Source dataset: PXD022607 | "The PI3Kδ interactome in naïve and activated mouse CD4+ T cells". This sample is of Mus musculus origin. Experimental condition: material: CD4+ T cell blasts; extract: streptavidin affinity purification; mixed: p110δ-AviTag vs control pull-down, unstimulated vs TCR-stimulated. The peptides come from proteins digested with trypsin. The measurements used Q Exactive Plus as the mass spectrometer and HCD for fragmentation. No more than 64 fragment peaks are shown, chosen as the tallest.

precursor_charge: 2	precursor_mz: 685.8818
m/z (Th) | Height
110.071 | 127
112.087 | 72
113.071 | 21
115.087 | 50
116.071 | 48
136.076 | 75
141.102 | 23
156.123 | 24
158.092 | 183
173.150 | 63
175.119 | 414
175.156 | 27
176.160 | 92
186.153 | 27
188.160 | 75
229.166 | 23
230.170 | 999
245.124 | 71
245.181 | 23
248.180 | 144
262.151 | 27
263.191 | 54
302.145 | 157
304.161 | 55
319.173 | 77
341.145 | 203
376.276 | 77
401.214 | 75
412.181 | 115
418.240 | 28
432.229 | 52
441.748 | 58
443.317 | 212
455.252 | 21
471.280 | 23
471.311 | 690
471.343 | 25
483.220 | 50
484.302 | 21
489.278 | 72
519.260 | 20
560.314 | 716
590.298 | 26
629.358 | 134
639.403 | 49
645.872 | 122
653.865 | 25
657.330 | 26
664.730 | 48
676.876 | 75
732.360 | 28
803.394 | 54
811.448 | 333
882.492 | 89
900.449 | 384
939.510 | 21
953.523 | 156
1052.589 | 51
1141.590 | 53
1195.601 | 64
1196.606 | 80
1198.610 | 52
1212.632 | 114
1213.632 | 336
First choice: [Acetyl]-AK[TMT6plex]PAGDAAVGSR
Match confidence: near certain, 99%
Other candidates: none in contention
Theoretical neutral mass: 1369.7517 Da; Intensity explained: 72%; Cleavages seen: 10 of 11; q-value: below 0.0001; From protein: tRNA endonuclease ANKZF1 (Ankzf1, Q80UU1); Location: 2-13; Protein's organism: Mus musculus; Neutral mass: 1369.749 Da
Ion assignments:
230.170  whole tag
560.314  y6
471.311  b2
175.119  y1
900.449  y10
811.448  b6
443.317  a2
341.145  int. PAGD
158.092  y1-NH3
302.145  y3-NH3
953.523  b8
629.358  y11^2+
412.181  int. PAGDA
882.492  b7
319.173  y3
676.876  precursor-H2O^2+
401.214  y4-NH3
112.087  imm R-NH3
489.278  y5
245.124  y2-NH3
441.748  b7^2+
803.394  y9
1052.589  b9
483.220  int. PAGDAA
639.403  b4
418.240  y4
732.360  y8
262.151  y2
657.330  y7-H2O